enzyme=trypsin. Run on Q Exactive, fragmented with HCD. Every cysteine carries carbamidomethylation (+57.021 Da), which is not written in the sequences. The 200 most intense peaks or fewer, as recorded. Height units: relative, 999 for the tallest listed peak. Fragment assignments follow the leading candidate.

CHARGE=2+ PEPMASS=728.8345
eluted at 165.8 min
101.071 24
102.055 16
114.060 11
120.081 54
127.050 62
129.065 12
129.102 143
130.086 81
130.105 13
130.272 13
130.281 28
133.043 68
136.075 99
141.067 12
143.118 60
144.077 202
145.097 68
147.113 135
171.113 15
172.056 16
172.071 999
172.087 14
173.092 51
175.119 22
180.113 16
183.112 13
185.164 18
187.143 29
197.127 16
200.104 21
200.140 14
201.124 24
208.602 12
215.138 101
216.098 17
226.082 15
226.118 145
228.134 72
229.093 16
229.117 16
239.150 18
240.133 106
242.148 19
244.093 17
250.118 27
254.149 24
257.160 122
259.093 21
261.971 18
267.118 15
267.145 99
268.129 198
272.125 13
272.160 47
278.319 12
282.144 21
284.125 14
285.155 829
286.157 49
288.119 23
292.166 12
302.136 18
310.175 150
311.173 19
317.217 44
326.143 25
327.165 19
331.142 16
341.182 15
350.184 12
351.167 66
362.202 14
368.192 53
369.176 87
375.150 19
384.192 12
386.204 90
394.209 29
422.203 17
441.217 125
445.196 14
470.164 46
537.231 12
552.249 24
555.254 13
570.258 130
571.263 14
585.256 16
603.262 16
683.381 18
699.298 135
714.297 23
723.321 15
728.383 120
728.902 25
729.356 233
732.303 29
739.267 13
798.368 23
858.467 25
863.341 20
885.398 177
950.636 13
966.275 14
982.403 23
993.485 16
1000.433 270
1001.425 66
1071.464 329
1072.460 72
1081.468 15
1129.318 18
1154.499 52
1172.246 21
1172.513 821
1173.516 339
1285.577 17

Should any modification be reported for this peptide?
Negative.

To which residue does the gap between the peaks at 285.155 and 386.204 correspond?
The step is 101.049; threonine (T) has residue mass 101.048 and matches it.

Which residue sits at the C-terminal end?
Residue: lysine (K).

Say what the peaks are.
imm E = 102.055; y1-H2O = 129.102; y1-NH3 = 130.086; y1-H2O 13C = 130.105; imm Y = 136.075; int(GI-CO) = 143.118; a2 = 144.077; int(TA-CO) = 145.097; y1 = 147.113; int(GI) = 171.113; b2 = 172.071; int(TA) = 173.092; int(IT-CO) = 187.143; int(IT-H2O) = 197.127; int(VE-CO) = 201.124; int(IT) = 215.138; int(VE) = 229.117; int(GIT-H2O) = 254.149; a3 = 257.160; int(EE) = 259.093; b3-H2O = 267.145; b3-NH3 = 268.129; int(GIT) = 272.160; int(DSV-H2O) = 284.125; b3 = 285.155; b3 13C = 286.157; int(TAD) = 288.119; y2-H2O = 292.166; int(DSV) = 302.136; y2 = 310.175; b4-H2O = 368.192; b4-NH3 = 369.176; int(TADS) = 375.150; b4 = 386.204; y3 = 441.217; y4-H2O = 552.249; y4 = 570.258; y4 13C = 571.263; y5 = 699.298; y6 = 798.368; y7 = 885.398; y8 = 1000.433; y9 = 1071.464; y9 13C = 1072.460; y10-H2O = 1154.499; y10 = 1172.513; y10 13C = 1173.516

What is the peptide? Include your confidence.
* NGITADSVEEMYK (firm, 99%)

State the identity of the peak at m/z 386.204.
m/z 386.204: b4, the first 4 residues (NGIT), charge 1+.